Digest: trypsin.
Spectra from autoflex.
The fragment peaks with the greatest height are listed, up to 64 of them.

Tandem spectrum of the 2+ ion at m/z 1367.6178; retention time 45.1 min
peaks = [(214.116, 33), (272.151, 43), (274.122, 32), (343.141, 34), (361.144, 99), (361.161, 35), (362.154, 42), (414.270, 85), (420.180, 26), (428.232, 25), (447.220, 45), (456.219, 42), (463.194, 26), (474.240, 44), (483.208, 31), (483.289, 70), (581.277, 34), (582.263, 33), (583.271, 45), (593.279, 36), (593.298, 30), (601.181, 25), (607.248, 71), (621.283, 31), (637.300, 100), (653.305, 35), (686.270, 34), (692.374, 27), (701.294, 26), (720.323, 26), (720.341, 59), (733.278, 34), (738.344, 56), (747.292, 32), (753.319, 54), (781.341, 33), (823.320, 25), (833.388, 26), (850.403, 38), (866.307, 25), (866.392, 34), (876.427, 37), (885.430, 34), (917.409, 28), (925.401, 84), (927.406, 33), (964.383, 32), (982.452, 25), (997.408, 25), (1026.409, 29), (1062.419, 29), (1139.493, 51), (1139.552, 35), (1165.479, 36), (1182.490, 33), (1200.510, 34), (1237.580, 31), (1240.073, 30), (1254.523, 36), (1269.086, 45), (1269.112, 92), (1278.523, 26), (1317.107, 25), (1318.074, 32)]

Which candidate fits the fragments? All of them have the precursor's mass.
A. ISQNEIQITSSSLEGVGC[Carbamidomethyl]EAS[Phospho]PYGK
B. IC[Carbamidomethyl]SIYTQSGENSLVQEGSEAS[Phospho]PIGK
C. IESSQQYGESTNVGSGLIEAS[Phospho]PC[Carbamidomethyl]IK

Pick B, IC[Carbamidomethyl]SIYTQSGENSLVQEGSEAS[Phospho]PIGK. b and y ions that find a matching peak: 0 for A, 12 for B and 0 for C.

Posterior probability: 98%
Interpreted peaks: 274.122 b2, 343.141 b3-H2O, 361.161 b3, 414.270 y4, 456.219 b4-H2O, 474.240 b4, 483.289 y5-H3PO4, 581.277 y5, 637.300 b5, 720.341 b6-H2O, 738.344 b6, 781.341 y7, 866.392 b7, 925.401 y9, 1139.493 b10, 1165.479 y11-NH3, 1182.490 y11